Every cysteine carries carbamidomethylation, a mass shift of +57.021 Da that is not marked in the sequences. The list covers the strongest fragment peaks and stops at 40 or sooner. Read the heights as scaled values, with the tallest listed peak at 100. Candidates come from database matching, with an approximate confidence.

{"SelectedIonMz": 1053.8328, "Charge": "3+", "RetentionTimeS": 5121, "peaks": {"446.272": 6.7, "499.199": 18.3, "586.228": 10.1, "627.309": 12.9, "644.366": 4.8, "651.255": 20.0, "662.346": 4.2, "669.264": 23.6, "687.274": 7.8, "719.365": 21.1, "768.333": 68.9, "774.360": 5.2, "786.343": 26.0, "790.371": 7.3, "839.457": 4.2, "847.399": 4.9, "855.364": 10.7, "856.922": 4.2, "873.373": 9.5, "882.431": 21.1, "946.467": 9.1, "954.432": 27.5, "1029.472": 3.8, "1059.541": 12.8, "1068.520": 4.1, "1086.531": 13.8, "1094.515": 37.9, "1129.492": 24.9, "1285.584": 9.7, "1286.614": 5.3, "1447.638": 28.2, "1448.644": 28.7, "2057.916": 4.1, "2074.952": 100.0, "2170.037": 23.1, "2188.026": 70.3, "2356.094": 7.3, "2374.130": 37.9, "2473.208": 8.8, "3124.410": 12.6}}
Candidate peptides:
1. (pyro)-QLGCGSTVSVLPGNTTGVYGVSCYGSESALR (99%)
PTMs: cyclisation to pyroglutamate on the N-terminus
Share of listed intensity explained: 80%
Ion assignments: 446.272 y4+, 662.346 y6+, 719.365 y7+, 882.431 y8+, 1129.492 y10+, 1285.584 y12+, 1448.644 y13+, 774.360 y14++, 2074.952 y20+, 2188.026 y21+, 1094.515 y21++, 2374.130 y23+, 2473.208 y24+, 499.199 b5+, 586.228 b6+, 687.274 b7+, 786.343 b8+, 873.373 b9+, 2057.916 y20-NH3+, 1029.472 y20-NH3++, 2170.037 y21-H2O+, 669.264 b7-H2O+, 768.333 b8-H2O+, 855.364 b9-H2O+, 954.432 b10-H2O+

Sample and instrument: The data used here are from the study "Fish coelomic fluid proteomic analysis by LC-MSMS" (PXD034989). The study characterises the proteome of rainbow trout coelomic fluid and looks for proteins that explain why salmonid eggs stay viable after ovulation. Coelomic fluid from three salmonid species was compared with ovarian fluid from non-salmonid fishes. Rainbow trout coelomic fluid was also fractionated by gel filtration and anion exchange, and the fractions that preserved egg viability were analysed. Protease: trypsin. The mass spectrometer was timsTOF Pro.